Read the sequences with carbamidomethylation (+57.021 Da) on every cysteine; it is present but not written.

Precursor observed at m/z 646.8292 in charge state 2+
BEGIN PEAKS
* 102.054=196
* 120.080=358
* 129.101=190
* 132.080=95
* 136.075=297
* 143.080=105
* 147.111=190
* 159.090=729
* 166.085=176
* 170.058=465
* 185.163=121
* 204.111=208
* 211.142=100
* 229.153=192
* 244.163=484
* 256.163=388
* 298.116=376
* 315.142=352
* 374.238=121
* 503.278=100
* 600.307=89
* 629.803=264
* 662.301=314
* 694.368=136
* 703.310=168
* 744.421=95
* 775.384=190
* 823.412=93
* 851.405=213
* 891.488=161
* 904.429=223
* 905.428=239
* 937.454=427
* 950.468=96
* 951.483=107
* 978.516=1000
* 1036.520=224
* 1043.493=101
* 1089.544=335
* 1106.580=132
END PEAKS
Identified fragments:
102.05 → imm E
120.08 → imm F
129.10 → y1-H2O
147.11 → y1
159.09 → imm W
298.12 → b2-NH3
315.14 → b2
374.24 → y4
503.28 → y5
744.42 → y7
891.49 → y8
978.52 → y9
1089.54 → y10-NH3
1106.58 → y10
Call: WQSFQLEGGLK (prob. 99%)
Modifications: none; Formula: C60H89N15O17; Error: -9.5 ppm; Explained intensity: 44%; Bond coverage: 7 of 10; From protein: Alpha-2-macroglobulin (A2M, P01023); Organism: Homo sapiens; Stretches of unproven order: Q5-L6, G8-L10

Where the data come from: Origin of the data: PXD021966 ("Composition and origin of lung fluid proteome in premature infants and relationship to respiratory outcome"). The sample derives from Homo sapiens. Sample details: material: tracheal aspirate; clinical group: intubated premature infant with lung injury. The peptides come from proteins digested with trypsin. For these measurements the instrument was Q Exactive and fragmentation was done by HCD.